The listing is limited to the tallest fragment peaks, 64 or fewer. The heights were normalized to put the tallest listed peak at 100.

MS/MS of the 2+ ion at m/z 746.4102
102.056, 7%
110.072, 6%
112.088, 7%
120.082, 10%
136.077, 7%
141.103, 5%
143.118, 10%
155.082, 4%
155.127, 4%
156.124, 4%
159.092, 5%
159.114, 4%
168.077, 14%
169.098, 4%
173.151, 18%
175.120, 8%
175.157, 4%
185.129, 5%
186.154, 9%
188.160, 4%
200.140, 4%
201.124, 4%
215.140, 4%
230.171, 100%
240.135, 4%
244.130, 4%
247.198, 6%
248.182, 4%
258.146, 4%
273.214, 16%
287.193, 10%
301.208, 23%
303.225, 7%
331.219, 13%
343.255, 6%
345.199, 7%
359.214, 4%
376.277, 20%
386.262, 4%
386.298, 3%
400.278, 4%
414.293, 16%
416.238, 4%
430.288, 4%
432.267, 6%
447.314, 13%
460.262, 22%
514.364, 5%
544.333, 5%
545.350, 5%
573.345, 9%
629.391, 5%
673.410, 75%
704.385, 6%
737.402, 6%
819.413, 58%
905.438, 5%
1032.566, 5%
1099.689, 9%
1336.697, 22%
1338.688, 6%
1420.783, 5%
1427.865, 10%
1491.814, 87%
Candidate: (tmt)-TELMDPEK(tmt)A
Assignment confidence: near certain
Mods: a TMT 6/10/11-plex tag on the N-terminus and a TMT 6/10/11-plex tag on K8
Mass error: +0.1 ppm
Explained intensity: 54%
Bonds covered: 6 of 8
Cleavage: one end was not made by the enzyme
Residues whose order the peaks leave open: P6-E7, K8-A9
Fragment assignments:
- 102.056: E immonium
- 230.171: tag ion
- 303.225: a1
- 331.219: b1
- 430.288: y2-NH3
- 432.267: a2
- 447.314: y2
- 460.262: b2
- 545.350: a3
- 573.345: b3
- 673.410: y4
- 704.385: b4
- 737.402: precursor-H2O^2
- 819.413: b5
- 1032.566: y7
- 1491.814: precursor

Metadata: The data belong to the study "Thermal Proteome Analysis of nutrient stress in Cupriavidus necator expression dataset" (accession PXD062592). The sample was sourced from Cupriavidus necator H16. The proteins had been digested by trypsin. The instrument used was Q Exactive. These are deconvoluted peaks, so an ion of higher charge, the precursor included, can appear at its 1+ m/z.